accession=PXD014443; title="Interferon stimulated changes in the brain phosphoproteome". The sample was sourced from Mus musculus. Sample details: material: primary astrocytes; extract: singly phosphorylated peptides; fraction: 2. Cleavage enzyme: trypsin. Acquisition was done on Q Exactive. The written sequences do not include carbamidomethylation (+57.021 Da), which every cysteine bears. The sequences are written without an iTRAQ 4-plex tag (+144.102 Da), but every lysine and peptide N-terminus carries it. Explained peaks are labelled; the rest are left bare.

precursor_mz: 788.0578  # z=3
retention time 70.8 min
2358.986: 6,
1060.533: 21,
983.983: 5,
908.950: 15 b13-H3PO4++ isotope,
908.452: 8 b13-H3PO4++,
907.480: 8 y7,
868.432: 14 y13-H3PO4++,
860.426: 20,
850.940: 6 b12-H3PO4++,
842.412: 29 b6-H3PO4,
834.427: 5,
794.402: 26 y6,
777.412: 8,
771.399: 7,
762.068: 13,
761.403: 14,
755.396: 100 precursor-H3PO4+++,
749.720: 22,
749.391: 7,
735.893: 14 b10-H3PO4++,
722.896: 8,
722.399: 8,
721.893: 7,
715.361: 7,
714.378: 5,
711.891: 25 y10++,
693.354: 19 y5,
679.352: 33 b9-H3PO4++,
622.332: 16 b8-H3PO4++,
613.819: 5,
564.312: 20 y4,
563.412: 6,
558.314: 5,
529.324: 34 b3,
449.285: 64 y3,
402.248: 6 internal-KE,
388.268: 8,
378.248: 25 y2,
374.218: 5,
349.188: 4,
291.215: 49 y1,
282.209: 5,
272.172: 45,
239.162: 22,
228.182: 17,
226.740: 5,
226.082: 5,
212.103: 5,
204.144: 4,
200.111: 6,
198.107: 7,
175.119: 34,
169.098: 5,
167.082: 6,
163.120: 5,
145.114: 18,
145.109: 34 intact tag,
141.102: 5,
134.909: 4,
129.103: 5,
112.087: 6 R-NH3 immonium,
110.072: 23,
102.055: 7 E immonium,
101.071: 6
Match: RLDS(ph)EDKENLTEDASK
How sure: 99%
Modified residues: phosphorylation on S4
Error: +3.8 ppm
Bond coverage: 9 of 15
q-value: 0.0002
Protein match: Fanconi anemia group D2 protein homolog (Fancd2, Q80V62)
Protein's organism: Mus musculus
Neutral mass: 2361.152 Da
Residues the ladder does not order: R1-D3, S4-D6, K7-N9